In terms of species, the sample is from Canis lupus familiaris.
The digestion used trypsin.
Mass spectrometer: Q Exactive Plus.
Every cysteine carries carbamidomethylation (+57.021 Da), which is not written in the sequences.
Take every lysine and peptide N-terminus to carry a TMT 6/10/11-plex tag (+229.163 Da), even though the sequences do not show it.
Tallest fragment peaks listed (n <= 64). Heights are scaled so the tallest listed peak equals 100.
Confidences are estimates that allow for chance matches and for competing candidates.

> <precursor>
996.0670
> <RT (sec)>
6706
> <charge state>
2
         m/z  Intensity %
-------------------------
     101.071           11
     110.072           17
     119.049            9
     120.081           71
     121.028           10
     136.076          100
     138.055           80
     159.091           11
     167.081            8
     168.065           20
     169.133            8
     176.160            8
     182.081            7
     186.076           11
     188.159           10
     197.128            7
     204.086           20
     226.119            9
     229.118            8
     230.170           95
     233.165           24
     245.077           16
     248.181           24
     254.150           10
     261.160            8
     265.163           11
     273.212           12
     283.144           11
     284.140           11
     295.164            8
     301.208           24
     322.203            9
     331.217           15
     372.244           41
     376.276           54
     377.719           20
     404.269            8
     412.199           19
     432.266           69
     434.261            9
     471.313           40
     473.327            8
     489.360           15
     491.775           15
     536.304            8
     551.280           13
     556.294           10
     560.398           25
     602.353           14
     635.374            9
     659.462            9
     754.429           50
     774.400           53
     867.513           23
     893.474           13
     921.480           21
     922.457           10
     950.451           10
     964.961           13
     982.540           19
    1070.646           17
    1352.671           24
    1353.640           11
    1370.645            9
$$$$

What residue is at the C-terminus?
Lysine (K)

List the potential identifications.
- AAVMGDFPWQVAIK	99%

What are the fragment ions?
{"immonium Q": 101.071, "immonium F": 120.081, "immonium W": 159.091, "tag ion": 230.170, "a1": 273.212, "b1": 301.208, "b2": 372.244, "y1": 376.276, "int PWQ": 412.199, "b3": 471.313, "y2": 489.360, "y3": 560.398, "b4": 602.353, "y4": 659.462, "b6": 774.400, "a7": 893.474, "b7": 921.480, "y7": 1070.646}

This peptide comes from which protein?
Complement factor I (CFI, A0A8I3Q318), residues 362 to 375.

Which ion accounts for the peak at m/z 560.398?
m/z: 560.398 | Ion: y3 | Description: the last 3 residues (AIK), charge 1+